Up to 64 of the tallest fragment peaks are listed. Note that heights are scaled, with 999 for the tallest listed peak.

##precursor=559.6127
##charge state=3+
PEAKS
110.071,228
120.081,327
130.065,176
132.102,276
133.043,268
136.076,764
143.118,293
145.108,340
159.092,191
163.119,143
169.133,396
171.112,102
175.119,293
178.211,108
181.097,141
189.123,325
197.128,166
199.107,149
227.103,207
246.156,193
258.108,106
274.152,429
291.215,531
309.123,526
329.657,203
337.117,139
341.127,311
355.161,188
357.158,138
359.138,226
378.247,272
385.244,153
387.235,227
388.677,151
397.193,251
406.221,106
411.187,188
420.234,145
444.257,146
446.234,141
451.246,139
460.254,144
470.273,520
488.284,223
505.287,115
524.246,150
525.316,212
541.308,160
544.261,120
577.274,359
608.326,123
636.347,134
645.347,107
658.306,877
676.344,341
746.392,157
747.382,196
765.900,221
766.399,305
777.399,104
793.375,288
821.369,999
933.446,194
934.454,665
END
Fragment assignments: [(821.369, "b5"), (658.306, "b4"), (136.076, "imm Y"), (934.454, "b6"), (145.108, "whole tag"), (120.081, "imm F"), (189.123, "y2"), (341.127, "internal PTC(cam)-H2O"), (793.375, "a5"), (132.102, "y1"), (133.043, "imm C(cam)"), (397.193, "b2"), (110.071, "imm H"), (359.138, "internal PTC(cam)"), (329.657, "b4++"), (411.187, "b5++"), (385.244, "y4"), (357.158, "internal C(cam)PV"), (544.261, "b3"), (171.112, "y2-H2O")]
Candidate: (itraq4)-HDFNYLPTC(cam)PVGL (confidence 99%)
Molecular formula: C74[13C]3H113N18[15N]O21S
Calculated mass: 1675.8150 Da
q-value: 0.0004
Neutral mass: 1675.816 Da

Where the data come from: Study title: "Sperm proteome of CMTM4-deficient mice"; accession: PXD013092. Organism of origin: Mus musculus. Sample details: material: sperm; itraq mix: Cmtm4 knockout and wild type. Proteolytic enzyme: trypsin. Instrument: Q Exactive.